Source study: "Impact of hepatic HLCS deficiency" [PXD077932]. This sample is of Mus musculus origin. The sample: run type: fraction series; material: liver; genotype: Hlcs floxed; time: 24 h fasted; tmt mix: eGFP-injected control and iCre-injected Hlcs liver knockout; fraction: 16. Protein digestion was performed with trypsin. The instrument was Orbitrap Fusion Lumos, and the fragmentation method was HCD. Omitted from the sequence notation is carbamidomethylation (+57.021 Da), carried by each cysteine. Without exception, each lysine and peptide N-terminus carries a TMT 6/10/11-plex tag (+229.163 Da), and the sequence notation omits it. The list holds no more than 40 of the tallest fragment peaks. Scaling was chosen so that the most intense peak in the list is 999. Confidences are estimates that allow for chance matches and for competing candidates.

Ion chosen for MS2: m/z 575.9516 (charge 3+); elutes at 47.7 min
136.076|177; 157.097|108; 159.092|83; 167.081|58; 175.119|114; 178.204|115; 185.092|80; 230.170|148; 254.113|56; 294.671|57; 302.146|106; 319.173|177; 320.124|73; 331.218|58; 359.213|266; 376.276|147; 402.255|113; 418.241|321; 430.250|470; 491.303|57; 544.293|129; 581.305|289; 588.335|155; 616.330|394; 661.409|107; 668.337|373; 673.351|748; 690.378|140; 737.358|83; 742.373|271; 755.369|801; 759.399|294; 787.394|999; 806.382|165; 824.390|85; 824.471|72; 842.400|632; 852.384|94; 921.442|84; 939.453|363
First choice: EAWGNPSSSYVSGR
ID confidence: secure
Mods: only the fixed ones; Molecular formula: C72[13C]4H113N20[15N]O25; Theoretical neutral mass: 1724.8321 Da; Precursor error: +0.5 ppm; Share of listed intensity explained: 84%; Bond coverage: 12 of 13; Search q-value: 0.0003; Protein match: Selenocysteine lyase (Scly, Q9JLI6); Position in protein: 44-57; Taxon: Mus musculus; Neutral mass: 1724.833 Da; Order taken from the database: S12-G13
Ion assignments: 136.076 imm Y, 157.097 int PS-CO, 159.092 imm W, 167.081 int PS-H2O, 175.119 y1, 185.092 int PS, 230.170 tag ion, 302.146 y3-NH3, 319.173 y3, 331.218 a1, 359.213 b1, 402.255 a2, 418.241 y4, 430.250 b2, 581.305 y5, 588.335 a3, 616.330 b3, 668.337 y6, 673.351 b4, 737.358 y7-H2O, 755.369 y7, 759.399 a5, 787.394 b5, 824.390 y8-H2O, 842.400 y8, 921.442 y9-H2O, 939.453 y9